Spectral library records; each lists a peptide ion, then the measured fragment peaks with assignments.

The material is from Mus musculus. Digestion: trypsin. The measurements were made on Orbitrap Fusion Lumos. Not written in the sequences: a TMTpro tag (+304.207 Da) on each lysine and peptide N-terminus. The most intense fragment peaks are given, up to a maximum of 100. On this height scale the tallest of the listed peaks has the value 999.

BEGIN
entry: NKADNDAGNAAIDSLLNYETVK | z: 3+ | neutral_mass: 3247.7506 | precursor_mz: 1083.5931
112.695   88, 114.024   85, 123.078   87, 125.884   93, 136.136   98
142.085   86, 142.914   103, 149.199   135, 149.218   246, 149.254   113
156.137   105, 202.463   128, 213.437   119, 230.170   201, 250.119   134
305.213   215 intact tag, 357.387   121, 391.275   120, 451.319   999 y1, 550.388   420 y2
598.562   123, 633.852   146 b6^2, 634.349   351, 651.435   423 y3, 773.620   126
780.479   413 y4, 790.419   382 b10^2, 882.476   144 b12^2, 939.988   234 b13^2, 943.544   214 y5
985.464   130, 1020.624   858, 1037.620   139 b4, 1040.547   203 y6-NH3, 1057.580   411 y6
1096.192   147, 1097.600   188, 1140.111   145, 1170.661   310 y7, 1204.662   137
1205.613   213, 1216.395   131, 1266.698   157 b6, 1508.791   489 b9, 1548.326   186
1551.834   148, 1580.833   790, 1650.867   520 b11, 1764.954   345, 1879.977   565
1948.995   324 b14-NH3, 1966.007   167 b14, 2062.090   191 b15-NH3
END
Estimated confidence: 0.99

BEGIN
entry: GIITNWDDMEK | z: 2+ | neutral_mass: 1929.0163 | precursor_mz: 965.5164
115.445   63, 140.167   82, 154.474   82, 166.102   86, 212.682   81
230.170   582, 233.180   93, 302.171   89, 305.214   366 intact tag, 323.226   232
362.236   697 b1, 386.237   189, 388.287   173, 402.244   94, 404.282   162
447.325   290 a2, 449.267   824, 451.320   554 y1, 475.320   999 b2, 494.167   113
511.606   104, 514.607   117, 560.409   103 a3, 562.352   373 y2-H2O, 575.338   263
580.362   279 y2, 588.405   533 b3, 591.476   107, 664.401   240, 689.451   233 b4
711.403   405 y3, 777.491   166, 803.495   230 b5, 826.428   234 y4, 838.231   102
930.586   130, 941.461   197 y5, 989.579   121 b6, 999.060   110, 1105.608   226
1150.837   107, 1219.628   209 b8, 1241.582   121 y7, 1342.634   156 y8, 1456.712   175
1480.699   122, 1626.812   142, 1757.893   164, 1771.883   118, 1773.898   157
1774.899   454
END
Estimated confidence: 0.99

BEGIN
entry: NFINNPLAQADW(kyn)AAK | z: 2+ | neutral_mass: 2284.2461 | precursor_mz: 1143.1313
136.172   66, 146.825   66, 170.885   89, 221.313   78, 230.170   442
233.180   169, 297.385   98, 297.402   139, 297.439   103, 305.214   315 intact tag
331.141   87, 342.833   98, 361.367   87, 368.396   90, 388.288   142
391.262   170 a1, 419.257   750 b1, 451.320   999 y1, 471.549   93, 522.357   528 y2
538.331   358 a2, 566.326   647 b2, 577.265   91, 593.395   375 y3, 651.416   166 a3
679.409   538 b3, 765.460   137 y4-H2O, 783.467   370 y4, 793.452   415 b4, 879.494   161
890.469   106 b5-NH3, 898.496   164 y5, 907.495   689 b5, 969.530   207 y6, 1079.573   103 y7-H2O
1082.582   161, 1090.644   120, 1097.595   170 y7, 1100.596   795, 1117.636   107 b7
1135.619   244, 1169.632   242, 1189.673   234, 1487.784   120, 1623.722   110
1961.103   105
END
Estimated confidence: 0.90

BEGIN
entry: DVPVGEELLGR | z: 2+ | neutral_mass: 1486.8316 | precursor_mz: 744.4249
110.071   19, 116.070   30, 120.080   14, 157.108   13 y1-H2O, 158.092   44 y1-NH3
160.562   10, 173.163   11, 175.118   999 y1, 187.070   15 int. GE, 191.287   10
215.113   17 y2-NH3, 230.169   54, 232.177   18, 256.177   13, 257.160   14
274.186   486, 279.634   12, 279.651   12, 305.214   50 intact tag, 328.197   22 y3-NH3
343.209   13, 345.223   16 y3, 348.255   24, 376.200   15, 376.286   16
383.191   20 int. PVGE, 386.728   13, 404.282   88, 418.298   15, 420.240   214 b1
425.180   30, 451.251   19, 451.318   67, 458.307   71 y4, 491.312   23 a2
512.233   17 int. PVGEE, 519.308   216 b2, 546.275   17, 549.248   16, 551.315   17
559.206   15, 564.402   20, 576.331   22, 587.350   81 y5, 625.316   17 int. PVGEEL
659.357   13, 671.888   31, 679.433   23, 715.429   44 b4, 751.393   22
772.452   20 b5, 773.408   52 y7, 774.394   145, 813.928   13, 838.389   145
865.433   22, 873.486   15, 887.475   85, 901.489   44 b6, 923.479   34
951.474   157, 969.531   193 y9, 1000.561   106, 1030.535   54 b7, 1036.557   31
1043.601   26, 1064.557   349, 1068.599   438 y10, 1106.589   15, 1107.597   88
1133.577   221, 1143.614   27 b8, 1168.645   65, 1183.622   24, 1204.651   17
1232.649   161, 1256.669   17, 1258.670   34, 1309.674   31, 1313.710   25 b10
1314.693   31, 1316.681   16, 1326.699   104, 1327.697   321, 1355.701   20
1359.712   27, 1469.817   23
END
Estimated confidence: 0.99